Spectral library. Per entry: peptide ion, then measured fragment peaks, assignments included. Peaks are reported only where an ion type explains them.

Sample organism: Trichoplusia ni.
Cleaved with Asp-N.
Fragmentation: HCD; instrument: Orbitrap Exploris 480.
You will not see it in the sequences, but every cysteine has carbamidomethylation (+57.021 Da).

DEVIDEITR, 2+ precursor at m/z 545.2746
175.119 8 y1
217.082 54 a2
245.077 100 b2
316.151 6 a3
344.146 18 b3
518.294 26 y4
633.319 84 y5
746.405 92 y6
845.476 37 y7
How sure: 99%

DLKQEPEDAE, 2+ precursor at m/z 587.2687
130.050 31 y1-H2O
148.060 100 y1
201.087 9 y2-H2O
201.123 85 a2
219.098 37 y2
229.119 14 b2
342.129 48 internal PED
413.167 19 internal PEDA
467.262 12 b4-H2O
485.273 14 b4
542.210 11 y5-H2O
560.221 33 y5
596.310 33 b5-H2O
597.289 20 b5-NH3
614.319 50 b5
840.412 9 b7
938.415 12 b8-NH3
945.421 12 y8
955.440 19 b8
How sure: 99%